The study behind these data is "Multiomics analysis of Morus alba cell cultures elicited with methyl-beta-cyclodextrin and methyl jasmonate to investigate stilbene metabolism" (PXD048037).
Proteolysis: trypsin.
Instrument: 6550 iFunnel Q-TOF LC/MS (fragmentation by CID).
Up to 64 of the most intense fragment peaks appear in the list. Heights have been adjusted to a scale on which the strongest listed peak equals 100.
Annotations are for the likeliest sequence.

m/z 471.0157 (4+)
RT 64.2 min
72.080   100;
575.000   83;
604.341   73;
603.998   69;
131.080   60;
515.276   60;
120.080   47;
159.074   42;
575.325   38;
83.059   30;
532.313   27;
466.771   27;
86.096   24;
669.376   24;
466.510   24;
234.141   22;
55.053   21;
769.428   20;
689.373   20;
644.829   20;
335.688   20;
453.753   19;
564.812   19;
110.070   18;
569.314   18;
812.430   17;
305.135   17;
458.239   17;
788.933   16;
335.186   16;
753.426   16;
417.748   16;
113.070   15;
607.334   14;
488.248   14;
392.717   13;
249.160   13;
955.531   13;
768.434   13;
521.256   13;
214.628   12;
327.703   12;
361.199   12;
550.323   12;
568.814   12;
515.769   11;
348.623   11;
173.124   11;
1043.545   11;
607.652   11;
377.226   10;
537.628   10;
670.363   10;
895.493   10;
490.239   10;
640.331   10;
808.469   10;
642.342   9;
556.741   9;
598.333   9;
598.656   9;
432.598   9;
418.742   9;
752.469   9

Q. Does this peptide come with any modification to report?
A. Nope.

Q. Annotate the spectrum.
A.
| m/z | ion |
|---|---|
| 72.080 | immonium V |
| 86.096 | immonium L/I |
| 110.070 | immonium H |
| 120.080 | immonium F |
| 131.080 | a2 |
| 159.074 | b2 |
| 234.141 | y2 |
| 335.186 | y6²⁺ |
| 417.748 | b8-H2O²⁺ |
| 466.510 | parent-H2O⁴⁺ |
| 515.276 | y9²⁺ |
| 532.313 | y5 |
| 564.812 | y10²⁺ |
| 575.000 | y15³⁺ |
| 598.333 | b11-NH3²⁺ |
| 603.998 | y16³⁺ |
| 640.331 | b6 |
| 669.376 | y6 |
| 670.363 | y12-NH3²⁺ |
| 753.426 | b7 |
| 768.434 | y7 |

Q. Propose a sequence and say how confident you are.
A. ASIRPDIVNFVHANISK - confident

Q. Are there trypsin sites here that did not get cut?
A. The peptide contains none.